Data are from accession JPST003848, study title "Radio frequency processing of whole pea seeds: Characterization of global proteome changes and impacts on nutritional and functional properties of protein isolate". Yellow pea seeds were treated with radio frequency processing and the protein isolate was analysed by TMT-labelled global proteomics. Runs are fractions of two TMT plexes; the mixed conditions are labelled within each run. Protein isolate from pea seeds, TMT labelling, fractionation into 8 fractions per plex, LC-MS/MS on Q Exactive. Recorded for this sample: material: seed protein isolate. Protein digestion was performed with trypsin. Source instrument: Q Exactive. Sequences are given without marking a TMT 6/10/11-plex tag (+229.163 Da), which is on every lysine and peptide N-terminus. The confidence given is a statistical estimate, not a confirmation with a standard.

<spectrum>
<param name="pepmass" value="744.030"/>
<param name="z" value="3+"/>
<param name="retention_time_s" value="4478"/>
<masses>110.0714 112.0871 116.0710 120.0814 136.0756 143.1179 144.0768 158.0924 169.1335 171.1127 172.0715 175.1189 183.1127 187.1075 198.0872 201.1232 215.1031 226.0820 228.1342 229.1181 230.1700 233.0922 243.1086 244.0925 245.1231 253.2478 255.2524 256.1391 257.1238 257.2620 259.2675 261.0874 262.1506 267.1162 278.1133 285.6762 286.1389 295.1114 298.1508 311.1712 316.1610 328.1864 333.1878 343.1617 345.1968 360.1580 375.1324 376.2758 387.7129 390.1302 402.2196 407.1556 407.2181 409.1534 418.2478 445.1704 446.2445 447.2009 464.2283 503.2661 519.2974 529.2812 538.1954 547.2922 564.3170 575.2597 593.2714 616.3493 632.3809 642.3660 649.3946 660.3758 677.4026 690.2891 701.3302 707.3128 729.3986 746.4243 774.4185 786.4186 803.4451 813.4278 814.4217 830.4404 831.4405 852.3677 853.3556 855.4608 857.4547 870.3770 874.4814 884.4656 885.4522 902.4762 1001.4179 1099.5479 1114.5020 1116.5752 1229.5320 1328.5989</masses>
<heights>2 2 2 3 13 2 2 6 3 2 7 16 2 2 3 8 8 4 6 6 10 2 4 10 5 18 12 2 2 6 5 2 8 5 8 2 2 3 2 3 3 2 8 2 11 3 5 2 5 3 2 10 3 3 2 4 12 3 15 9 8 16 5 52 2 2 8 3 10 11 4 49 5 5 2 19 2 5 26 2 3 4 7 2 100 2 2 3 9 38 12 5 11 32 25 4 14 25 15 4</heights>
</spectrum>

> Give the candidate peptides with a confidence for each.
DTTLNGAVDLMYNEMASR, 0.99

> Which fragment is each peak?
112.0871 imm R-NH3 | 136.0756 imm Y | 143.1179 internal AV-CO | 144.0768 internal NG-CO | 158.0924 y1-NH3 | 171.1127 internal AV | 172.0715 internal NG | 175.1189 y1 | 187.1075 internal VD-CO | 201.1232 internal DL-CO | 215.1031 internal VD | 226.0820 internal NE-H2O | 228.1342 internal LN | 229.1181 internal DL | 230.1700 intact tag | 243.1086 internal NGA | 244.0925 internal NE | 245.1231 y2-NH3 | 262.1506 y2 | 267.1162 internal MY-CO | 278.1133 internal YN | 286.1389 internal AVD | 295.1114 internal MY | 316.1610 y3-NH3 | 328.1864 internal VDL | 333.1878 y3 | 343.1617 internal GAVD | 345.1968 b1 | 360.1580 internal DLM | 375.1324 internal NEM | 407.1556 internal YNE | 409.1534 internal MYN | 418.2478 a2 | 446.2445 b2 | 447.2009 y4-NH3 | 464.2283 y4 | 519.2974 a3 | 529.2812 b3-H2O | 538.1954 internal MYNE | 547.2922 b3 | 575.2597 y5-H2O | 593.2714 y5 | 632.3809 a4 | 642.3660 b4-H2O | 660.3758 b4 | 690.2891 y6-NH3 | 707.3128 y6 | 746.4243 a5 | 774.4185 b5 | 803.4451 a6 | 813.4278 b6-H2O | 814.4217 b6-NH3 | 831.4405 b6 | 852.3677 y7-H2O | 853.3556 y7-NH3 | 870.3770 y7 | 874.4814 a7 | 884.4656 b7-H2O | 885.4522 b7-NH3 | 902.4762 b7 | 1001.4179 y8 | 1099.5479 b9-NH3 | 1114.5020 y9 | 1116.5752 b9 | 1229.5320 y10 | 1328.5989 y11